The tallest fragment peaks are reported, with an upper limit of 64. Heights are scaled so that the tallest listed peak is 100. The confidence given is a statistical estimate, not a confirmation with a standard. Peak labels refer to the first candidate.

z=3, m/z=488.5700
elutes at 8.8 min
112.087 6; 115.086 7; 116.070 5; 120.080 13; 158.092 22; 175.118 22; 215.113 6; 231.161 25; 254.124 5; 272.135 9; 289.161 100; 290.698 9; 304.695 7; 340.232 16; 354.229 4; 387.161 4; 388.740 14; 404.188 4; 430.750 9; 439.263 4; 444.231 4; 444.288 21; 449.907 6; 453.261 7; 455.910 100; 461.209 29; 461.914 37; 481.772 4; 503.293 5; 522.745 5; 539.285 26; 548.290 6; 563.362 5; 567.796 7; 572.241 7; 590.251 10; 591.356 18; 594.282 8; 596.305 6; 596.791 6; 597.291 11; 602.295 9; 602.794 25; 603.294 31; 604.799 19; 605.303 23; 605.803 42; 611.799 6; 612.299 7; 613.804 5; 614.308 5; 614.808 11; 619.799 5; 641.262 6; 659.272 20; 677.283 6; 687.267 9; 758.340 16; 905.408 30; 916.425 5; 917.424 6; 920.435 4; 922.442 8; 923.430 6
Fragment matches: 455.91 = parent-98^3; 289.16 = y_3; 905.41 = y_9-98; 461.21 = y_5; 539.29 = b_7-98^2; 231.16 = b_1^2; 175.12 = y_1; 158.09 = y_1-17; 659.27 = y_7-98; 591.36 = b_2-17; 758.34 = y_8-98; 388.74 = b_4-98^2; 120.08 = Imm-F; 590.25 = y_6; 272.14 = y_3-17; 304.70 = b_2^2; 572.24 = y_6-18; 567.80 = b_8-98^2; 453.26 = b_5-98^2; 112.09 = Imm-R-17; 215.11 = y_2-17; 596.31 = b_9-98^2; 481.77 = b_6-98^2; 387.16 = y_4-17; 404.19 = y_4; 354.23 = b_3^2
Sequences that fit:
1. (+304.21)-RFVS(+79.97)EGDGGR (99%)
PTMs: a TMTpro tag on the N-terminus and phosphorylation on S4
Elemental formula: C52[13C]7H96N17[15N]2O22P
Calculated monoisotopic mass: 1462.6890 Da
Error: -0.6 ppm
Bonds covered: 8 of 9
Organism: Homo sapiens
Measured neutral mass: 1462.688 Da
Order not fixed by the main ion series: none

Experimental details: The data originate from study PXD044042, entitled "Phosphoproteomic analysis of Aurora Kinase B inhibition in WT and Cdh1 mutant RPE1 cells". Organism: Homo sapiens. The study asks how inhibition of Aurora kinase B with barasertib changes protein phosphorylation in wild-type and Cdh1 mutant RPE1 cells. Conditions were multiplexed with TMT16 labelling, and phosphopeptides were enriched and analysed; both runs hold the pooled labelled mix. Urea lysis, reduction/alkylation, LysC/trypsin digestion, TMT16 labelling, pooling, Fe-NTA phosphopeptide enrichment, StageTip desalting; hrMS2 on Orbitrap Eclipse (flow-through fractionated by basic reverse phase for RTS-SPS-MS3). Experimental condition: strain: RPE1; material: cells; tmt mix: wild type and Cdh1 mutant, barasertib and untreated. Proteins were cut into peptides with trypsin. Run on Orbitrap Eclipse, fragmented with HCD.